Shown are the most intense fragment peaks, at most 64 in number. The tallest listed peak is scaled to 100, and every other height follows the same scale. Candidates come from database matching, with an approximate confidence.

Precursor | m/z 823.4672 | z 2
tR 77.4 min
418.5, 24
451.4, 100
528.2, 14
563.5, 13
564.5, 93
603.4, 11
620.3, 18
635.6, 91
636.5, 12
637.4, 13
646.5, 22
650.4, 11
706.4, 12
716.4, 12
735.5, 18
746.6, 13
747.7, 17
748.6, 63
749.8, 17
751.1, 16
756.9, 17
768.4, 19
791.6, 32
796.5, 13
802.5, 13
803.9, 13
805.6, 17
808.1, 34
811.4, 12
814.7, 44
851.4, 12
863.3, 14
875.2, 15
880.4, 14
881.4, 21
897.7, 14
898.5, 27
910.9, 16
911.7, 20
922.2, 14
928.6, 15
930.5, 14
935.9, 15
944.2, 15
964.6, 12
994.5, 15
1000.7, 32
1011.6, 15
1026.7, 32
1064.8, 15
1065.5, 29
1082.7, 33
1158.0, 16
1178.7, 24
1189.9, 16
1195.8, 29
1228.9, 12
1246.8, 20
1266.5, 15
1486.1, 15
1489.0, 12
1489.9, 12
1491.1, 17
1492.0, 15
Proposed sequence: LTNAGYDYLALK[TMTpro]
Match confidence: confident
Runners-up: nothing close
Modifications: a TMTpro tag on K12; Error: +9.2 ppm; Intensity explained: 54%; Cleavages seen: 8 of 11; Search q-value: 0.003; Protein: Serine/threonine-protein kinase RIO2 (RIOK2, Q9BVS4); Organism: Homo sapiens; Measured neutral mass: 1644.920 Da; Stretches of unproven order: L1-A4
Peak annotations: 451.4 -> y1, 564.5 -> y2, 603.4 -> b6-NH3, 620.3 -> b6, 635.6 -> y3, 636.5 -> y3 isotope, 735.5 -> b7, 748.6 -> y4, 749.8 -> y4 isotope, 814.7 -> prec-H2O^2, 880.4 -> b8-H2O, 881.4 -> b8-NH3, 898.5 -> b8, 911.7 -> y5, 994.5 -> b9-NH3, 1011.6 -> b9, 1026.7 -> y6, 1065.5 -> b10-NH3, 1082.7 -> b10, 1178.7 -> b11-NH3, 1189.9 -> y7, 1195.8 -> b11, 1246.8 -> y8

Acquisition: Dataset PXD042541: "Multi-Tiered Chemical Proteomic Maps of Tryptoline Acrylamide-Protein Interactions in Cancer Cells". The sample under study is from Homo sapiens. Experimental condition: strain: Ramos; material: cells. The digesting enzyme was trypsin. Note that fragmentation was by CID. Expect fragment mass errors of up to 0.5 m/z.